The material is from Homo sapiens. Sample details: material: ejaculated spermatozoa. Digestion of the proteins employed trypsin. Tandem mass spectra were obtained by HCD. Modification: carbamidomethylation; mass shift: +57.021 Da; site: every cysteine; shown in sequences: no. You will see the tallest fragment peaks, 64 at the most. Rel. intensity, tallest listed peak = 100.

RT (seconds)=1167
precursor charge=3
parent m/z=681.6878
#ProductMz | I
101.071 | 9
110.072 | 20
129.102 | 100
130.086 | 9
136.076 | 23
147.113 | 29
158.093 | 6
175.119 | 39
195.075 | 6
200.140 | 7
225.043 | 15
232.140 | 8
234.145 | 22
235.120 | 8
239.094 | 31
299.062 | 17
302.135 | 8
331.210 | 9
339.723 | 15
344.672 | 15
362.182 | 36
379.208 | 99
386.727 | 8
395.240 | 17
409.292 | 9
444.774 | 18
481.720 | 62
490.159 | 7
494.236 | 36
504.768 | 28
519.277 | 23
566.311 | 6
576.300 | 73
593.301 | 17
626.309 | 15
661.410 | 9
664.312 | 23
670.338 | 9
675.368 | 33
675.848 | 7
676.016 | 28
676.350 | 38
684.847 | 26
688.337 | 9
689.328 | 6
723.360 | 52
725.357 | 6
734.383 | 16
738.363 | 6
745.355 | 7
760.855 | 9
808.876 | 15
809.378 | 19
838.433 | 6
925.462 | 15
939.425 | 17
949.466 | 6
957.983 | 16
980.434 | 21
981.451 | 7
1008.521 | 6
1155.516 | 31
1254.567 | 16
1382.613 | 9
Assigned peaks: 147.113 (y(1) +K), 234.145 (y(2) +S), 519.277 (y(5) +PST), 576.300 (y(6) +G), 675.368 (y(7) +V), 838.433 (y(8) +Y), 925.462 (y(9) +S), 1155.516 (y(11) +DD), 808.876 (y(15)(2+)), 957.983 (y(18)(2+) +GKL), 661.410 (b(6)), 331.210 (b(6)(2+)), 395.240 (b(7)(2+) +Q), 444.774 (b(8)(2+) +V), 684.847 (b(12)(2+)), 734.383 (b(13)(2+) +V), 129.102 (y(1)-H2O), 130.086 (y(1)-NH3), 949.466 (y(18)-NH3(2+)), 409.292 (b(4)-H2O), 386.727 (b(7)-NH3(2+)), 675.848 (b(12)-H2O(2+)), 676.016 (parent-NH3(3+)), 101.071 (imm. Q), 110.072 (imm. H), 136.076 (imm. Y), 676.350 (parent-NH3(3+) isotope), 809.378 (y(15)(2+) isotope)
Shortlist:
* KGKLPHQVDDSYVGPSTSK | 0.99
Chemical formula: C89H143N25O30
Share of listed intensity explained: 48%
Measured neutral mass: 2042.042 Da